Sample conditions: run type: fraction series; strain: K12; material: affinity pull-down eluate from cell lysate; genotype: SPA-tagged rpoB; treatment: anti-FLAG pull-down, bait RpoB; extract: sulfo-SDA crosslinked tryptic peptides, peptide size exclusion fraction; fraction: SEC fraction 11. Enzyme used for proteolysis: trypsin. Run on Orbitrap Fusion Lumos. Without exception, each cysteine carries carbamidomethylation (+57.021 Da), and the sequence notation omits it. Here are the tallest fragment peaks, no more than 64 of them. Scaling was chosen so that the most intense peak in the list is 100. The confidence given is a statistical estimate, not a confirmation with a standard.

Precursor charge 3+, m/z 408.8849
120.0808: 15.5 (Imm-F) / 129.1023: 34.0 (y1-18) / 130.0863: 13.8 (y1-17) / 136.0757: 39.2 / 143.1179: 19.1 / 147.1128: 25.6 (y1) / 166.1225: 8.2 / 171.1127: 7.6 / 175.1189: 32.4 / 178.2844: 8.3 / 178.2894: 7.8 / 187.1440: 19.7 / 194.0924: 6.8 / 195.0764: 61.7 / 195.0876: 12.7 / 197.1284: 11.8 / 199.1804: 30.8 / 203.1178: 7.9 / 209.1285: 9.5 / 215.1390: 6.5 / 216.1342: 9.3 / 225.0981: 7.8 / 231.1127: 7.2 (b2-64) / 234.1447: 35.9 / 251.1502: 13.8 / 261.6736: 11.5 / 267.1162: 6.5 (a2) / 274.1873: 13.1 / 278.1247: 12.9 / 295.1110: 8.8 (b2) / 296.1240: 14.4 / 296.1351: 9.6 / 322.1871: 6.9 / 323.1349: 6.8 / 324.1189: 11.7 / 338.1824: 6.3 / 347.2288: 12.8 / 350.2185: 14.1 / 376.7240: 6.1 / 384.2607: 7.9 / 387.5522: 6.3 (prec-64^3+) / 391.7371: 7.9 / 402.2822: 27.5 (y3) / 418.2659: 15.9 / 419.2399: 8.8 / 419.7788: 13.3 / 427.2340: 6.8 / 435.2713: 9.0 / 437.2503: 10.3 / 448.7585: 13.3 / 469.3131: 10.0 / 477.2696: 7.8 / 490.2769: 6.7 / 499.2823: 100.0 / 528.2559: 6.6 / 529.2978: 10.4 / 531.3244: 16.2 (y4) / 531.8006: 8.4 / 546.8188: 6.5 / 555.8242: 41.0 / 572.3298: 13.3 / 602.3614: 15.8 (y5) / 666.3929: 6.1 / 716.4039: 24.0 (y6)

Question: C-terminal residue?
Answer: K = lysine.

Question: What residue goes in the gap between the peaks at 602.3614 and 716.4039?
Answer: The gap comes to 114.0425. The residue that fits is asparagine (N), residue mass 114.0429.

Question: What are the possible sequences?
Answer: M(ox)FTINAEVRK (99%)

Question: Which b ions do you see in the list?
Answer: b2.

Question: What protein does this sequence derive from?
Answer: Large ribosomal subunit protein bL25 (rplY, Q8XE69), residues 1 to 10.

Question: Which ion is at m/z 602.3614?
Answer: m/z 602.3614 is assigned as y5, that is, the last 5 residues (AEVRK), charge 1+.

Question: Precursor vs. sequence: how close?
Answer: -0.3 ppm, based on a calculated m/z of 408.8850.